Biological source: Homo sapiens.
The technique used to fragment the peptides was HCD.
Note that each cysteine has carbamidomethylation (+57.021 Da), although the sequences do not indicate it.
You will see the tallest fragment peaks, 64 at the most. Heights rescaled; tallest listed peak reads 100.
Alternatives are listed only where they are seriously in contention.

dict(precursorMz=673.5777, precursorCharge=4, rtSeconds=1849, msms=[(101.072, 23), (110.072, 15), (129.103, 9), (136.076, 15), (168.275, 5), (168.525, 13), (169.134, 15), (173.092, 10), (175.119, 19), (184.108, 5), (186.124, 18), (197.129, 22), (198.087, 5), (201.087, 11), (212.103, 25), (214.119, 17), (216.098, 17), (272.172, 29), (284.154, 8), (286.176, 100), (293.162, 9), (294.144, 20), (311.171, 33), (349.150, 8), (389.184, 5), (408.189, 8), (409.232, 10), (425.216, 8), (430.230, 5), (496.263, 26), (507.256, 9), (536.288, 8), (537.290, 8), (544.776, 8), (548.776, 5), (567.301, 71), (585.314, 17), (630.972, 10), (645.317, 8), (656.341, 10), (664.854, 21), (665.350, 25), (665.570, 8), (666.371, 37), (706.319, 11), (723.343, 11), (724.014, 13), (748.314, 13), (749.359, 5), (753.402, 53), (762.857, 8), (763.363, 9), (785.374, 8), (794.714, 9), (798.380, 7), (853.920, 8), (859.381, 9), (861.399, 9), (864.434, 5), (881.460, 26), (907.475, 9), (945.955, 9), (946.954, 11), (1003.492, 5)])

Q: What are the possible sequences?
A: NPVNVYNPSHSDSLASQQSVASHPR (near certain, 99%)

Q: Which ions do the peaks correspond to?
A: 567.301 = y5, 753.402 = y7, 666.371 = y6, 311.171 = b3, 272.172 = y2, 496.263 = y4, 881.460 = y8, 212.103 = b2, 101.072 = immonium Q, 197.129 = int(PV), 294.144 = b3-NH3, 175.119 = y1, 186.124 = int(VN-CO), 214.119 = int(VN), 216.098 = int(SQ), 169.134 = int(PV-CO), 110.072 = immonium H, 136.076 = immonium Y, 723.343 = y20+++, 706.319 = b13++, 409.232 = y3, 630.972 = y18+++, 293.162 = b3-H2O, 945.955 = y18++, 763.363 = b14++ 13C, 507.256 = b5-NH3, 408.189 = b4-NH3, 425.216 = b4, 762.857 = b14++, 853.920 = y16++, 284.154 = y5++, 798.380 = b15++, 184.108 = a2, 198.087 = int(SQ-H2O), 548.776 = y10++, 864.434 = y8-NH3

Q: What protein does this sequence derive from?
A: Protein transport protein Sec16A (SEC16A, O15027), residues 1004 to 1028.

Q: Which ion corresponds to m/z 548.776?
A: Peak at m/z 548.776, assigned y10++: the last 10 residues (SQQSVASHPR), charge 2+.

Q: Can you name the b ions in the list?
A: b2, b3, b4, b13, b14 and b15.

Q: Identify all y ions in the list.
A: y1, y2, y3, y4, y5, y6, y7, y8, y10, y16, y18 and y20.